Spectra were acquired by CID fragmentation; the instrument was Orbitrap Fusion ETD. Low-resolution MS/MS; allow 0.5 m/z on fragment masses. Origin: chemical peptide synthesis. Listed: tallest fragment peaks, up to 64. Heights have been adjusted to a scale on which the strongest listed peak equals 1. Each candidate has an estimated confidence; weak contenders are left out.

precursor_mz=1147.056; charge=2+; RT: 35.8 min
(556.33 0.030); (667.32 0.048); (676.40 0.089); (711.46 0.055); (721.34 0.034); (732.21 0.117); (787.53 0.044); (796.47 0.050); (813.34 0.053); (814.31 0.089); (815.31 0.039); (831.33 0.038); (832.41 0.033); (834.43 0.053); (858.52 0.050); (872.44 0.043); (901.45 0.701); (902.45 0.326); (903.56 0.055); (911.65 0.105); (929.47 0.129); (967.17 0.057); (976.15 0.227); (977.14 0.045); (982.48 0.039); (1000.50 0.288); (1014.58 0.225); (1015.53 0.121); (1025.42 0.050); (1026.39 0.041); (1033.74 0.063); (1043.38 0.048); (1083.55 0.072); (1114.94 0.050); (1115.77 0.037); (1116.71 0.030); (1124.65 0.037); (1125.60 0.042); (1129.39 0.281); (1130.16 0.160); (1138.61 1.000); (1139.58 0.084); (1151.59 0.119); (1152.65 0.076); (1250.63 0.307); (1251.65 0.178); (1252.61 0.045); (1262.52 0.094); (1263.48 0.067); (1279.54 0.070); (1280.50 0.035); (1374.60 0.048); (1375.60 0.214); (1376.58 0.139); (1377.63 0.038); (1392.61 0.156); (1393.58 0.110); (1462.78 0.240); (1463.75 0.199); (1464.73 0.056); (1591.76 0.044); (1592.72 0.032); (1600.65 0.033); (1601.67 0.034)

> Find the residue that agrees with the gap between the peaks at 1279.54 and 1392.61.
The difference is 113.07, which corresponds to leucine or isoleucine (L/I), residue mass 113.08.

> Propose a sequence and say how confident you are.
QVDETEEPDVHLPQPYAVAR - near certain

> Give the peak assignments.
901.45 = y8 | 902.45 = y8 iso1 | 1250.63 = y11 | 1462.78 = y13 | 976.15 = y17^2 | 1014.58 = y9 | 1375.60 = b12-NH3 | 1463.75 = y13 iso1 | 1251.65 = y11 iso1 | 1392.61 = b12 | 1376.58 = b12-NH3 iso1 | 1015.53 = y9 iso1 | 1151.59 = y10 | 732.21 = y13^2 | 1393.58 = b12 iso1 | 911.65 = y16^2 | 1262.52 = b11-NH3 | 676.40 = y6 | 814.31 = b7-NH3 | 1152.65 = y10 iso1 | 1279.54 = b11 | 1263.48 = b11-NH3 iso1 | 813.34 = b7-H2O | 796.47 = y14^2 | 1025.42 = b9-H2O | 1043.38 = b9 | 1374.60 = b12-H2O | 1591.76 = y14 | 815.31 = b7-NH3 iso1 | 831.33 = b7 | 1280.50 = b11 iso1 | 1601.67 = b14-NH3 iso1 | 1600.65 = b14-NH3 | 1592.72 = y14 iso1 | 556.33 = b5-NH3

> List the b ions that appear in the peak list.
b7, b9, b11 and b12.